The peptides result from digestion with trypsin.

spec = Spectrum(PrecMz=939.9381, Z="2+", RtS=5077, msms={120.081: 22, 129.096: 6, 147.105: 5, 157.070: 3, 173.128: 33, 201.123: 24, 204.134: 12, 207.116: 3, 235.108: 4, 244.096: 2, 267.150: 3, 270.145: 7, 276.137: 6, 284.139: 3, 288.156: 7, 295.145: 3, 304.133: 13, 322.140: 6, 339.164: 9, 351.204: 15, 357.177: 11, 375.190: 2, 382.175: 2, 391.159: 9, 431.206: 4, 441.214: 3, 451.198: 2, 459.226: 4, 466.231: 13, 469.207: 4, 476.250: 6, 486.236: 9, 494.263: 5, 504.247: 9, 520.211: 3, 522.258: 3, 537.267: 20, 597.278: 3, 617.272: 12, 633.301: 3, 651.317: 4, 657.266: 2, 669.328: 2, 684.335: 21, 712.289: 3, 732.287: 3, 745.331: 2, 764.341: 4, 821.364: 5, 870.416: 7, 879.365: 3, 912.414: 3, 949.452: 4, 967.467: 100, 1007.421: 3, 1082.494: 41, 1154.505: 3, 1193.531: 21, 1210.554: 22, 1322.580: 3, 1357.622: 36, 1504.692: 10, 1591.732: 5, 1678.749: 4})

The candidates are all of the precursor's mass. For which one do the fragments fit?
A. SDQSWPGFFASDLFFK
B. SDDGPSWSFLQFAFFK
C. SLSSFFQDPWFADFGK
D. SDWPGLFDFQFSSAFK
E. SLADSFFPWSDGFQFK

Select C (SLSSFFQDPWFADFGK).

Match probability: 99%
What each peak is: 120.081 immonium F; 173.128 a2+; 201.123 b2+; 204.134 y2+; 235.108 int SF; 267.150 int FF-CO; 270.145 b3-H2O+; 276.137 int FQ; 284.139 int PW; 288.156 b3+; 295.145 int FF; 322.140 int SSF; 351.204 y3+; 357.177 b4-H2O+; 375.190 b4+; 382.175 int SFF; 391.159 int FQD; 431.206 int PWF; 466.231 y4+; 469.207 int SSFF; 494.263 a5+; 504.247 b5-H2O+; 522.258 b5+; 537.267 y5+; 617.272 int PWFAD; 651.317 b6-H2O+; 669.328 b6+; 684.335 y6+; 764.341 int PWFADF; 870.416 y7+; 912.414 b8+; 949.452 y8-H2O+; 967.467 y8+; 1082.494 y9+; 1193.531 y10-NH3+; 1210.554 y10+; 1357.622 y11+; 1504.692 y12+; 1591.732 y13+; 1678.749 y14+